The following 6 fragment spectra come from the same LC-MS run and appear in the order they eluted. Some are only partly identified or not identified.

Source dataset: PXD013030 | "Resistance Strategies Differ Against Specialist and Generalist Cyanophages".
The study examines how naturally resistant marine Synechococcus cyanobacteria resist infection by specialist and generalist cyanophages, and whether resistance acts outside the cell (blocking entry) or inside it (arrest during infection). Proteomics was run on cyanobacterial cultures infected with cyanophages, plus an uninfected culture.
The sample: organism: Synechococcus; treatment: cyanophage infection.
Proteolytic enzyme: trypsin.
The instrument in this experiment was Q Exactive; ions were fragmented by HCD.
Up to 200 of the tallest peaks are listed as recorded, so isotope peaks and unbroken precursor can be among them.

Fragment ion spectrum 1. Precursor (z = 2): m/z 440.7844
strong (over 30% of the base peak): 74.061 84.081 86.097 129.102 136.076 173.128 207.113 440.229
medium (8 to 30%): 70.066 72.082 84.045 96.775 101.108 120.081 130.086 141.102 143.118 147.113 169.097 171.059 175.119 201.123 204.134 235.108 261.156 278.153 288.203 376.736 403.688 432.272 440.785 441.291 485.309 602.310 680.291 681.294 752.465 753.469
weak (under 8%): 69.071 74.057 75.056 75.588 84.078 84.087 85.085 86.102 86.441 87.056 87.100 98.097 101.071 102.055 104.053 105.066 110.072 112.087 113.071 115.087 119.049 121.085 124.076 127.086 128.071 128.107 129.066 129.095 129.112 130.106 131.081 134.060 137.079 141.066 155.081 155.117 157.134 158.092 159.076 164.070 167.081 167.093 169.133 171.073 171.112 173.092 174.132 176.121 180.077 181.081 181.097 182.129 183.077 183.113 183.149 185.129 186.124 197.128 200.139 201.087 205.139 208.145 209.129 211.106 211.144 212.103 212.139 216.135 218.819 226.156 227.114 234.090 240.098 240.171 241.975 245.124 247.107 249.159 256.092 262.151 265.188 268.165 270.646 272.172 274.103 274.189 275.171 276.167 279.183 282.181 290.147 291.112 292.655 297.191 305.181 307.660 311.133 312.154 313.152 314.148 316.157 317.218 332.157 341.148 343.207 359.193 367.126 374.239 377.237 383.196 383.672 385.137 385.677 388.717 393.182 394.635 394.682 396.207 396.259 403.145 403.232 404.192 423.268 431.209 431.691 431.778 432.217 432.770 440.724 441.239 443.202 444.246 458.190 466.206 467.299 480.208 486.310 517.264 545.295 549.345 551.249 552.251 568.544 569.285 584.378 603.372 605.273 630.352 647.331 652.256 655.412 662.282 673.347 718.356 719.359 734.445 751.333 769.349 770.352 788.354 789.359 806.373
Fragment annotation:
70.066,imm P
72.082,imm V
84.081,imm K-NH3
85.085,imm K-NH3 isotope
86.097,imm L/I
101.108,a1
129.102,y1-H2O
130.086,y1-NH3
130.106,y1-H2O isotope
147.113,y1
186.124,y2-H2O
204.134,y2
205.139,y2 isotope
208.145,b2-H2O
209.129,b2-NH3
226.156,b2
268.165,PAV internal
275.171,y3
279.183,b3-H2O
282.181,PLA internal
297.191,b3
376.736,y8 2+
377.237,y8 2+ isotope
396.259,b4
431.778,parent-H2O 2+
432.272,parent-NH3 2+
432.770,parent-NH3 2+ isotope
440.785,parent 2+
485.309,y5
486.310,y5 isotope
584.378,y6
655.412,y7
752.465,y8
753.469,y8 isotope
Best candidate: KPAVPLAGK
Confidence: secure, 99%
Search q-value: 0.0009; Observed mass: 879.554 Da

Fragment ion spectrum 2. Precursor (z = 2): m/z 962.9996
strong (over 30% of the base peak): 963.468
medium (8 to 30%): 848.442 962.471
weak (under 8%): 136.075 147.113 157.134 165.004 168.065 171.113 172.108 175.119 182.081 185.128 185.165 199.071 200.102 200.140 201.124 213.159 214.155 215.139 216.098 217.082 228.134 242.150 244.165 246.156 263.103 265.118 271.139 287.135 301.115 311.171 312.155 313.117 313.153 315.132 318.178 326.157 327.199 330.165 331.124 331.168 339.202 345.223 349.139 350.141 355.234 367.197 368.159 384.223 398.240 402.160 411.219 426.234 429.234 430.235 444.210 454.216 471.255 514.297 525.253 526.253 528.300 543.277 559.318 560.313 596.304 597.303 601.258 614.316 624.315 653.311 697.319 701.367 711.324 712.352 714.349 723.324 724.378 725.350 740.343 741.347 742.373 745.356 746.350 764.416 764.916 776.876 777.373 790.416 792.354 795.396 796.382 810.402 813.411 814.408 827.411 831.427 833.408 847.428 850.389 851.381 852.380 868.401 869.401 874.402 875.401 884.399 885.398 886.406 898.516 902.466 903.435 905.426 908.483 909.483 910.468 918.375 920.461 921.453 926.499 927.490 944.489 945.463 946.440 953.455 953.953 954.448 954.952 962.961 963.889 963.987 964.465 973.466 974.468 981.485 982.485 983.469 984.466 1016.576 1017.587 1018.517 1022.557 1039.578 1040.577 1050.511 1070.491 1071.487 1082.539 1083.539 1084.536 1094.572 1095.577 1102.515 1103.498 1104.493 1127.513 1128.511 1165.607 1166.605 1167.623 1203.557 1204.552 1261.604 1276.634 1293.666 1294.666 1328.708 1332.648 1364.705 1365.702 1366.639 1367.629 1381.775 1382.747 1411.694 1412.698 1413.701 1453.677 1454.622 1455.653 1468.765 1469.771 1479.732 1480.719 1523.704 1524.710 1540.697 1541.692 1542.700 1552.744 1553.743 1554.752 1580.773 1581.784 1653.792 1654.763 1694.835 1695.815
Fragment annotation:
171.113,b2
175.119,y1
214.155,a3
242.150,b3
301.115,GDQ internal
355.234,b4
776.876,y14-NH3 2+
777.373,y14-NH3 2+ isotope
833.408,y15-NH3 2+
908.483,b10-H2O
909.483,b10-H2O isotope
926.499,b10
1022.557,b11-NH3
1039.578,b11
1040.577,b11 isotope
1411.694,y12
1412.698,y12 isotope
1413.701,y12 2nd isotope
1552.744,y14-NH3
1553.743,y14-NH3 isotope
1554.752,y14-NH3 2nd isotope
Best candidate: VAAISALGDQIQKSDDHR isolated at M+1
Confidence: outside chance, 30%
Not ruled out: none of these, favoured, 70%
Observed mass: 1923.985 Da (M+1 peak)

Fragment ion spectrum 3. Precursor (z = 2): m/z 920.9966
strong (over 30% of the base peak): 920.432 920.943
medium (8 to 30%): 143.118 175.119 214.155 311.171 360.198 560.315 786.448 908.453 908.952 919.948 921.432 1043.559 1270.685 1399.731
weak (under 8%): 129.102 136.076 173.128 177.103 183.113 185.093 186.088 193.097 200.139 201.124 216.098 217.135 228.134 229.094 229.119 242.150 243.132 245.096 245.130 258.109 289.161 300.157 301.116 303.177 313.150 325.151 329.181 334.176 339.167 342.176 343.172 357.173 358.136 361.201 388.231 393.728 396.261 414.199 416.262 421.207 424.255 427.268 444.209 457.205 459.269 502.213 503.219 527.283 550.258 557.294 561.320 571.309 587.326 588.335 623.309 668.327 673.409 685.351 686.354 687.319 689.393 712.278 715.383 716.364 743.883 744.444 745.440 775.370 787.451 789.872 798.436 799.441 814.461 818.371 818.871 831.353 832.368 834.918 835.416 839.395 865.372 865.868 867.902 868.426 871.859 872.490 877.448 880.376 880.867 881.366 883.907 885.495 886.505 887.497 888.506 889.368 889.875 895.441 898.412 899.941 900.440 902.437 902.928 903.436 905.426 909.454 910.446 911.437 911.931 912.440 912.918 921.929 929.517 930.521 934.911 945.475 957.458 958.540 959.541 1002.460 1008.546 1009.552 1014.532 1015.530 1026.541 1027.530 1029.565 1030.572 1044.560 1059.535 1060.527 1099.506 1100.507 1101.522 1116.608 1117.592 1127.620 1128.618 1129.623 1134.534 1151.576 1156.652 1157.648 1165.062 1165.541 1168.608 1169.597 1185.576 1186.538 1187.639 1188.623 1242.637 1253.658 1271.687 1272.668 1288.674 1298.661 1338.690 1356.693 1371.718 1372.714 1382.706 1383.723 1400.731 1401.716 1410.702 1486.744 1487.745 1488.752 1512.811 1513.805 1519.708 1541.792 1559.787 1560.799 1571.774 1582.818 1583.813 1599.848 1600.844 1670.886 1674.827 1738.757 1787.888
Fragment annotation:
143.118,a1
173.128,SI-CO internal
175.119,y1
183.113,SI-H2O internal
186.088,GQ internal
200.139,NI-CO internal
201.124,SI internal
214.155,a2
228.134,NI internal
242.150,b2
243.132,IE internal
289.161,y2
311.171,b3-H2O
329.181,b3
342.176,NIN internal
343.172,y3-NH3
360.198,y3
361.201,y3 isotope
424.255,b4-H2O
444.209,SIEN internal
459.269,y4
560.315,y5
561.320,y5 isotope
571.309,b5
668.327,b6-NH3
685.351,b6
686.354,b6 isotope
744.444,y7
798.436,b7
799.441,b7 isotope
872.490,y8
929.517,y9
930.521,y9 isotope
1026.541,y10-NH3
1043.559,y10
1044.560,y10 isotope
1151.576,b11-NH3
1156.652,y11
1157.648,y11 isotope
1253.658,y12-NH3
1270.685,y12
1271.687,y12 isotope
1399.731,y13
1400.731,y13 isotope
1512.811,y14
1513.805,y14 isotope
1582.818,y15-NH3
1583.813,y15-NH3 isotope
1599.848,y15
1600.844,y15 isotope
1670.886,y16
Best candidate: (+57.02)-LASIENINGQAITVANR
Confidence: favoured, 65%
Not ruled out: none of these, outside chance, 35%
Observed mass: 1839.979 Da

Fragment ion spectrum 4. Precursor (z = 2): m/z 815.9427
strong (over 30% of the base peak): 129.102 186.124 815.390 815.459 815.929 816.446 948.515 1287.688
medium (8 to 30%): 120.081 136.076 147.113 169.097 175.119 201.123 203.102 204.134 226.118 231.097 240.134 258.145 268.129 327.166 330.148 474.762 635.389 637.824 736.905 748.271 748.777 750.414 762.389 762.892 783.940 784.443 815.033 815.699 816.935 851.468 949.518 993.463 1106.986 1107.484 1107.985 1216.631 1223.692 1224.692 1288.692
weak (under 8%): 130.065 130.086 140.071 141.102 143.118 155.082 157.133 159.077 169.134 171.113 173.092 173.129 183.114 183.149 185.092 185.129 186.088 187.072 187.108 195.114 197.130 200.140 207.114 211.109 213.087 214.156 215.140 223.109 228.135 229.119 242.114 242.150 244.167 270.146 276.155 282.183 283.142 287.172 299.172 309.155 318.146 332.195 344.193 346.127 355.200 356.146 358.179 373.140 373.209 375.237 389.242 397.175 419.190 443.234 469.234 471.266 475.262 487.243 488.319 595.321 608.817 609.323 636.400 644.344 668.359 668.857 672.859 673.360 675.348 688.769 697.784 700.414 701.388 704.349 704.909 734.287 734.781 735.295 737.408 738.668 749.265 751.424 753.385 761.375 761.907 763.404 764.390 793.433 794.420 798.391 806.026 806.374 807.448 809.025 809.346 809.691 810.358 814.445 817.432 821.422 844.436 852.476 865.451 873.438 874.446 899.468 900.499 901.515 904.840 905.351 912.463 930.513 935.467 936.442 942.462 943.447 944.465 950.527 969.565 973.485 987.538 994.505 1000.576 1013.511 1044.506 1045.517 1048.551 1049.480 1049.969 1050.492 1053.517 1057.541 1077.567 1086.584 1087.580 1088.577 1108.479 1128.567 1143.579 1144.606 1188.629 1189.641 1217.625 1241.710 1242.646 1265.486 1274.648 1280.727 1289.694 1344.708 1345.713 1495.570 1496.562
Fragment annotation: no assignments
Best candidate: no confident match
Observed mass: 1629.871 Da

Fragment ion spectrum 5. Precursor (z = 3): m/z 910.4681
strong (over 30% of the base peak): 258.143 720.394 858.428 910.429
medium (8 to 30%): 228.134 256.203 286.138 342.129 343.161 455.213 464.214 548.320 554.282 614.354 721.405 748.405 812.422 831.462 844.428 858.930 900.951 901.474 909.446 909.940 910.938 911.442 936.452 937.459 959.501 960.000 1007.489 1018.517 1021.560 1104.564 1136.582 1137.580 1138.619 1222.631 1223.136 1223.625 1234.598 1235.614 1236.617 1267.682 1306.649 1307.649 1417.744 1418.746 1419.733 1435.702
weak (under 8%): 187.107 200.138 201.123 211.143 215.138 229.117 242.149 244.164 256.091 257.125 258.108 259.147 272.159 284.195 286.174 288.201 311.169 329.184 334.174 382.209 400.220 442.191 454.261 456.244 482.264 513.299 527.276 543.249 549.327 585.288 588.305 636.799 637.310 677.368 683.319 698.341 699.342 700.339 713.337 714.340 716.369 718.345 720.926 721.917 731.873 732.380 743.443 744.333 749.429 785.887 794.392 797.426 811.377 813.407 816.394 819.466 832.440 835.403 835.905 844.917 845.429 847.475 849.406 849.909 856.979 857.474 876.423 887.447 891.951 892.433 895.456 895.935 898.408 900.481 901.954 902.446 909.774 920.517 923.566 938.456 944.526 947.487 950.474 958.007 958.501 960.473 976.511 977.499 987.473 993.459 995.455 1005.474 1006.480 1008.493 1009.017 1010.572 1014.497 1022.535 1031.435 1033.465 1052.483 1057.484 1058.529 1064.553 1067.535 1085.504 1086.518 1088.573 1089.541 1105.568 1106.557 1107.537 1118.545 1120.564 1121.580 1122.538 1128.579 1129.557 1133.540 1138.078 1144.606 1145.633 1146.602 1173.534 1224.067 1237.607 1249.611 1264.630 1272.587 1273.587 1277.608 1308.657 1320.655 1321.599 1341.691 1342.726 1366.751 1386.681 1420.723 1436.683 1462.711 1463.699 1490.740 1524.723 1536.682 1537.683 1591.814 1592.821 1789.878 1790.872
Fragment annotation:
258.143,a2
259.147,a2 isotope
284.195,LGI internal
286.138,b2
343.161,b3
442.191,PTQD internal
456.244,b4
585.288,b5
713.337,b6
714.340,b6 isotope
720.394,y6
731.873,y13 2+
732.380,y13 2+ isotope
794.392,b7-H2O
812.422,b7
819.466,y7
895.456,y16 2+
920.517,y8
950.474,y17-H2O 2+
959.501,y17 2+
960.000,y17 2+ isotope
1009.017,y18 2+
1021.560,y9
1064.553,y19-NH3 2+
1089.541,b20 2+
1128.579,y20-H2O 2+
1136.582,y10
1137.580,y20 2+
1138.078,y20 2+ isotope
1222.631,y22 2+
1223.136,y22 2+ isotope
1264.630,y11
1789.878,y16
1790.872,y16 isotope
Best candidate: (+57.02)-DLGIEQVKPETPTQDTTVPAYLEK
Confidence: favoured, 70%
Not ruled out: none of these, outside chance, 30%
Observed mass: 2728.382 Da

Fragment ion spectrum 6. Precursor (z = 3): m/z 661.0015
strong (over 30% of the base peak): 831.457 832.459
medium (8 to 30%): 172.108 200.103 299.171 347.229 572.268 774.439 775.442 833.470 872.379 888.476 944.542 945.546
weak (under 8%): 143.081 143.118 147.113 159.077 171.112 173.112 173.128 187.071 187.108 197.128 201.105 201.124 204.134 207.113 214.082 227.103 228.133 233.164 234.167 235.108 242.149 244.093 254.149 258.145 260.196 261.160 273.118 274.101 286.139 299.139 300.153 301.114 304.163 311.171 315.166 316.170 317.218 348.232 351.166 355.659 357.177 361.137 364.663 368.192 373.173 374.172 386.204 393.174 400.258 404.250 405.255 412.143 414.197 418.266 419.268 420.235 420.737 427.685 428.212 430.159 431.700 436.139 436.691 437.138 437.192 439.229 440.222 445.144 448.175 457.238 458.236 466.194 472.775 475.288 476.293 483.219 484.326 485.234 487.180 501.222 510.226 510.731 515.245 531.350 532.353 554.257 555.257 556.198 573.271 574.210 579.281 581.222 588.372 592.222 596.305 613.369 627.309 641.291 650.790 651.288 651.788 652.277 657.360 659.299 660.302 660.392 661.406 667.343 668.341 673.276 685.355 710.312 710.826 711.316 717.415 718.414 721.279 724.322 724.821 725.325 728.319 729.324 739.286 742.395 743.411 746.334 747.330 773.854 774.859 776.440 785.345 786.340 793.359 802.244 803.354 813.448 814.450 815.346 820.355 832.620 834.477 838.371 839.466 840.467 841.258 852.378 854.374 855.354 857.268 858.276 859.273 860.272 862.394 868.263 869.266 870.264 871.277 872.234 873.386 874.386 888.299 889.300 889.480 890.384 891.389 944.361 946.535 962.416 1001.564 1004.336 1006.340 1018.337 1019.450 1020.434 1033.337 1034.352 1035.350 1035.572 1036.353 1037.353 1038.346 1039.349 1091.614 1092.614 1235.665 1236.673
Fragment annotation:
143.118,AV-CO internal
147.113,y1
159.077,SA internal
171.112,AV internal
172.108,a2
173.112,a2 isotope
187.071,AD internal
187.108,VS internal
200.103,b2
201.105,b2 isotope
201.124,y4-NH3 2+
207.113,SF-CO internal
228.133,IGG internal
233.164,FI-CO internal
234.167,FI-CO internal isotope
235.108,SF internal
244.093,GGE internal
258.145,AVS internal
260.196,y2
261.160,FI internal
274.101,SAD internal
299.171,b3
300.153,GEL internal
301.114,GGGE internal
347.229,y3
348.232,y3 isotope
357.177,GGEL internal
361.137,SADS internal
368.192,b4-H2O
373.173,VSAD internal
374.172,VSAD internal isotope
386.204,b4
400.258,y4-H2O
418.266,y4
419.268,y4 isotope
439.229,b5-H2O
457.238,b5
472.775,y10 2+
531.350,y5
532.353,y5 isotope
554.257,b6-H2O
555.257,b6-H2O isotope
572.268,b6
573.271,b6 isotope
641.291,b7-H2O
659.299,b7
660.302,b7 isotope
717.415,y7
718.414,y7 isotope
728.319,b8-H2O
729.324,b8-H2O isotope
746.334,b8
747.330,b8 isotope
774.439,y8
775.442,y8 isotope
776.440,y8 2nd isotope
785.345,b9-H2O
803.354,b9
813.448,y9-H2O
814.450,y9-H2O isotope
831.457,y9
832.459,y9 isotope
833.470,y9 2nd isotope
834.477,y9 3rd isotope
862.394,a10
872.379,b10-H2O
873.386,b10-H2O isotope
874.386,b10-H2O 2nd isotope
890.384,b10
891.389,b10 isotope
944.542,y10
945.546,y10 isotope
1019.450,b11-H2O
1091.614,y11
1092.614,y11 isotope
1235.665,y13
1236.673,y13 isotope
Best candidate: (+57.02)-AAVSADSSGSFIGGGELASLK
Confidence: favoured, 70%
Not ruled out: none of these, outside chance, 30%
Observed mass: 1979.983 Da